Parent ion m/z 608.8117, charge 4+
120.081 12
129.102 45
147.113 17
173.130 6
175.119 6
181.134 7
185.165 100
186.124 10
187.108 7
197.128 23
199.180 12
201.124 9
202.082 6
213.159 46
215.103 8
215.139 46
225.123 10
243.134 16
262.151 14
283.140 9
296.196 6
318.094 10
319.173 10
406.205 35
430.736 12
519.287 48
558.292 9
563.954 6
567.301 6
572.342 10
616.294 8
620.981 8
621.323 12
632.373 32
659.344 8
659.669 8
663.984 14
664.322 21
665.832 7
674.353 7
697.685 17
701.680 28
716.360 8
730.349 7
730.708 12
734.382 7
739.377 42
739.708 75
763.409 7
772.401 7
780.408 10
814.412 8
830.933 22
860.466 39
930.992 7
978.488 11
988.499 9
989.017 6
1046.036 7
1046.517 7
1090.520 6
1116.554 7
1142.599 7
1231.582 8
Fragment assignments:
- y1, 175.12
- y3, 319.17
- y4, 406.21
- y5, 519.29
- y6, 632.37
- y7, 763.41
- y8, 860.47
- y8^2, 430.74
- y10, 1090.52
- y14^2, 780.41
- y15^2, 830.93
- y17^2, 930.99
- y18^2, 988.50
- y18^3, 659.34
- y19^2, 1046.04
- y19^3, 697.69
- y20^3, 730.71
- b2, 243.13
- b20^3, 734.38
- b2-H2O, 225.12
- a2, 215.14
- internal-DDS, 318.09
Putative peptide: ELVDDSITNVKKDDPMLLSSGR
P(correct): 0.99
Chemical formula: C102H174N28O38S; Precursor mass error: -3.6 ppm; Explained intensity: 36%; Backbone bonds with an ion: 15 of 21; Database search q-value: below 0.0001; Protein match: Protein-L-isoaspartate(D-aspartate) O-methyltransferase (Pcmt1, P23506); Position in protein: 114-135; Organism: Mus musculus; Observed mass: 2431.218 Da; Residues the ladder does not order: E1-L2, S6-I7, N9-K12

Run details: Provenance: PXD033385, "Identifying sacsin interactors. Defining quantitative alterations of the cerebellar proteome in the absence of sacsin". The study's record names Homo sapiens and Mus musculus. Sample details: strain: C57BL/6; material: cerebellum; genotype: Sacs knockout; extract: whole tissue lysate (8 M urea); method: Orbitrap Exploris 480. Protease: trypsin. Fragmentation | HCD.